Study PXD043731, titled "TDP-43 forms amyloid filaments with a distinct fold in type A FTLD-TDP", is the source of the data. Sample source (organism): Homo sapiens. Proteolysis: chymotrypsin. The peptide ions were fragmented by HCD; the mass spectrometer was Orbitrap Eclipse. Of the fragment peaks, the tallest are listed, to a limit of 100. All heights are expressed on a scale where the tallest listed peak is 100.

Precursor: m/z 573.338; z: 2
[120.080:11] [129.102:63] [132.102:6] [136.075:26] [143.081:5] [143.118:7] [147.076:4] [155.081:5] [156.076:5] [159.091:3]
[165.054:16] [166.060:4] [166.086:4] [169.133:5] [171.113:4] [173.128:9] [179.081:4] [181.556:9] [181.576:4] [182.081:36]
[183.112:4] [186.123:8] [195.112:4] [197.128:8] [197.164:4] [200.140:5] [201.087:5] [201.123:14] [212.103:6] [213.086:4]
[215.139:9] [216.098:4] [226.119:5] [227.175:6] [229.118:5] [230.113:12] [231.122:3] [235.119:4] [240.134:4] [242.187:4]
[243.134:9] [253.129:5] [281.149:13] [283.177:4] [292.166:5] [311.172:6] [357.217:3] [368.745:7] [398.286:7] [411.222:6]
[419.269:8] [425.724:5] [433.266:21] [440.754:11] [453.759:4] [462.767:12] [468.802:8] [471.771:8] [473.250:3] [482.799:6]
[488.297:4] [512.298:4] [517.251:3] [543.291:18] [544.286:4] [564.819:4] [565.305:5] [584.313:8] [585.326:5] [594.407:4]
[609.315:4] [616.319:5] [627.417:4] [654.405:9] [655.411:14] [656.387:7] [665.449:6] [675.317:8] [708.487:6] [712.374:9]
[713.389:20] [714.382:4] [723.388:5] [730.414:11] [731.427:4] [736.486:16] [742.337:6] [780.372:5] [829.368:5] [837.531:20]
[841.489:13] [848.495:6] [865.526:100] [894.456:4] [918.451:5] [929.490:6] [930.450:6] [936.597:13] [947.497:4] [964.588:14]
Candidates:
1. KLRPVAAEVY 99%
Chemical formula: C53H88N14O14; Theoretical neutral mass: 1144.6604 Da; Matched intensity: 34%; Bonds covered: 7 of 9; From protein: Lactotransferrin (LTF, P02788); Location: 92-101; Measured neutral mass: 1144.661 Da
Fragment matches: 136.075 Imm-Y; 182.081 y1; 242.187 b2; 281.149 y2; 368.745 b7++; 398.286 b3; 433.266 b8++; 482.799 b9++; 564.819 parent-NH3++; 594.407 b5; 665.449 b6; 708.487 a7; 736.486 b7; 837.531 a8; 848.495 b8-NH3; 865.526 b8; 936.597 a9; 964.588 b9